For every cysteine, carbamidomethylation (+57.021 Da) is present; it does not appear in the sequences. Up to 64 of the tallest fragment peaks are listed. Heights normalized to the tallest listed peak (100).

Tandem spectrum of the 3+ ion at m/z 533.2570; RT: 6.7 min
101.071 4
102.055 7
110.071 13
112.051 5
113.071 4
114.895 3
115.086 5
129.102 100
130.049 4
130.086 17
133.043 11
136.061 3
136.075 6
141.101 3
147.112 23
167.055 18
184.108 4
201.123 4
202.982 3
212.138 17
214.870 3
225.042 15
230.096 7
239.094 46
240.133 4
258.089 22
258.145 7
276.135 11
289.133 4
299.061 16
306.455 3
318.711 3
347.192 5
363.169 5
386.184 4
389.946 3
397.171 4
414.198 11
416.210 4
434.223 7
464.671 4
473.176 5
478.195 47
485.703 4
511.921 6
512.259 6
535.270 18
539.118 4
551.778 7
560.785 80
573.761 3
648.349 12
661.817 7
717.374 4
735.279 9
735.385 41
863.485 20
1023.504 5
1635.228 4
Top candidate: M(+15.99)KSDPCKSLTSAEK [secure, 99%]
PTMs: oxidation on M1 | Theoretical neutral mass: 1596.7487 Da | Precursor error: +0.3 ppm | Matched intensity: 72% | Source protein: A-kinase anchor protein 4 (AKAP4, Q5JQC9) | Protein positions: 482-495 | Protein's organism: Homo sapiens | Neutral mass: 1596.749 Da
Peaks accounted for: 147.11 [y1 +K] | 347.19 [y3 +AE] | 434.22 [y4 +S] | 535.27 [y5 +T] | 648.35 [y6 +L] | 735.39 [y7 +S] | 863.49 [y8 +K] | 1023.50 [y9 +C] | 512.26 [y9^2] | 560.79 [y10^2 +P] | 276.14 [b2 +M(+15.99)K] | 363.17 [b3 +S] | 478.20 [b4 +D] | 735.28 [b6 +PC] | 129.10 [y1-18] | 130.09 [y1-17] | 258.15 [y2-18] | 416.21 [y4-18] | 717.37 [y7-18] | 551.78 [y10-18^2] | 212.14 [b2-64] | 414.20 [b4-64] | 573.76 [b10-18^2] | 511.92 [precursor-64^3] | 201.12 [int. SL] | 230.10 [int. PC-28] | 258.09 [int. PC] | 289.13 [int. CK] | 386.18 [int. PCK] | 102.06 [immonium E] | 133.04 [immonium C(cam)]

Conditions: The sample comes from Homo sapiens. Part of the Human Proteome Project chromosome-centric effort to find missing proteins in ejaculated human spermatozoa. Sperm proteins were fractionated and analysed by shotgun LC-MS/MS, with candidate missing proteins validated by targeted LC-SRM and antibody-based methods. Experimental condition: material: ejaculated spermatozoa. Protein cleavage by trypsin. Fragmentation = HCD.